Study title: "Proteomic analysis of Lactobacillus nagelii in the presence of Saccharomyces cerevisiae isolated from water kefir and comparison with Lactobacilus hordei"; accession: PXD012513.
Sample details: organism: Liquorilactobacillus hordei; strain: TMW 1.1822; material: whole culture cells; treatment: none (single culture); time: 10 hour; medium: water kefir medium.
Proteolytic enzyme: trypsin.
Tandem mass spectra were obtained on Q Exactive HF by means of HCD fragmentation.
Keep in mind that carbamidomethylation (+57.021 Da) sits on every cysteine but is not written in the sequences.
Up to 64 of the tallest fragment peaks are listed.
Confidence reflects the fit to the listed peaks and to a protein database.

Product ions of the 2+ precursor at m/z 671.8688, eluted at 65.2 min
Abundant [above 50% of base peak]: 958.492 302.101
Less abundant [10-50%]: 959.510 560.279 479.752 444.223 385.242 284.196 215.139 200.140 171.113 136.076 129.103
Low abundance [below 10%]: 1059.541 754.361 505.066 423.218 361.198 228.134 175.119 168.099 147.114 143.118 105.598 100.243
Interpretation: VALTPSTIEANAR (0.90)
Modifications: none
Molecular formula: C57H99N17O20
Calculated mass: 1341.7252 Da
Precursor mass error: -1.6 ppm
Explained intensity: 54%
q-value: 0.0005
Species: Liquorilactobacillus hordei
Order not fixed by the main ion series: V1-A2, P5-I8, E9-A12
Fragment annotation: a2 (143.12), b2 (171.11), y1 (175.12), int. LT (215.14), b3 (284.20), b4 (385.24), y9^2 (479.75), y5 (560.28), y9 (958.49), y10 (1059.54)